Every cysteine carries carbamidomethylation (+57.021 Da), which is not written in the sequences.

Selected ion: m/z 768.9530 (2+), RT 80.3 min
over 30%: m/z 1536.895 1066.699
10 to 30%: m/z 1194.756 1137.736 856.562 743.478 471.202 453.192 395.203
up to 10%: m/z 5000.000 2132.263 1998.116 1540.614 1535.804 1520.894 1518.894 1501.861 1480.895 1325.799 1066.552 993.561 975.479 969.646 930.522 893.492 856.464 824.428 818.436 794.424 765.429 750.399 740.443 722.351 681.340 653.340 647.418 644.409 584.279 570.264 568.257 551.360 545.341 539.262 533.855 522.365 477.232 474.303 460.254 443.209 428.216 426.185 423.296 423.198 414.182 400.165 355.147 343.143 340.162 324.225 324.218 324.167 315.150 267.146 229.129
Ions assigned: 474.30 = y4; 545.34 = y5; 644.41 = y6; 743.48 = y7; 856.56 = y8; 969.65 = y9; 1066.70 = y10; 533.86 = y10 2+; 1137.74 = y11; 1194.76 = y12; 1325.80 = y13; 740.44 = y15 2+; 343.14 = b4; 400.17 = b5; 471.20 = b6; 568.26 = b7; 681.34 = b8; 794.42 = b9; 893.49 = b10; 453.19 = b6-H2O; 315.15 = a4; 443.21 = a6; 653.34 = a8; 1536.90 = parent; 414.18 = int PGMGA; 423.30 = int PLIV; 522.37 = int PLIVV
Leading candidate: GPGMGAPLIVVATVVR (0.99)
Modified residues: none
Elemental formula: C69H121N19O18S
Precursor mass error: +3.7 ppm
Bond coverage: 11 of 15
Neutral mass: 1535.891 Da
Order taken from the database: P2-G3, T13-R16

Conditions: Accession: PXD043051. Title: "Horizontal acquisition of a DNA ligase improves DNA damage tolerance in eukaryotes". The sample material stems from Adineta vaga. Cleavage enzyme: trypsin. Data acquired on timsTOF Pro.